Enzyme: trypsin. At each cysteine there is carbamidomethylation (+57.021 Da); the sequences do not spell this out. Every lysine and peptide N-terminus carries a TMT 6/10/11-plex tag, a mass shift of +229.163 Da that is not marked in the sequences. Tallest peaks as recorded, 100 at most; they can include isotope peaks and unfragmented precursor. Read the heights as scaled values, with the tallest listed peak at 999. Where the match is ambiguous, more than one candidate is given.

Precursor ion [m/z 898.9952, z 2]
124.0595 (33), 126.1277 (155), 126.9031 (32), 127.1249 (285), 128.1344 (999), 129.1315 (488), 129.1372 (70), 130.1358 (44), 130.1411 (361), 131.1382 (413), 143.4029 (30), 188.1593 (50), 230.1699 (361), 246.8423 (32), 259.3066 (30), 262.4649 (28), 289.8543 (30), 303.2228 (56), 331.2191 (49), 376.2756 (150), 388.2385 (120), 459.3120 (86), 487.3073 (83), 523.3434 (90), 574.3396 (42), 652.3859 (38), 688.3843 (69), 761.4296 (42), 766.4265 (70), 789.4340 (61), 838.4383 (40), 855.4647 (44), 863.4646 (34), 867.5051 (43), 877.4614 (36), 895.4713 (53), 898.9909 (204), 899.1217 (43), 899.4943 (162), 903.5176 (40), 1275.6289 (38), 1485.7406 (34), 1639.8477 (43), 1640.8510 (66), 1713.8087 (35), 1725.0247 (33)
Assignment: TGVSNTLENEFK - 99%
Error: +2.0 ppm
Bond coverage: 11 of 11
Precursor neutral mass: 1795.976 Da
Residues whose order the peaks leave open: none
Matched peaks: reporter = 126.1277, reporter = 127.1249, reporter = 128.1344, reporter = 129.1315, reporter = 129.1372, reporter = 130.1358, reporter = 130.1411, reporter = 131.1382, cleaved tag = 230.1699, a1 = 303.2228, b1 = 331.2191, y1 = 376.2756, b2 = 388.2385, a3 = 459.3120, b3 = 487.3073, y2 = 523.3434, b4 = 574.3396, y3 = 652.3859, b5 = 688.3843, a6 = 761.4296, y4 = 766.4265, b6 = 789.4340, y5-18 = 877.4614, y5 = 895.4713, p^2 = 898.9909, p^2 13C = 899.4943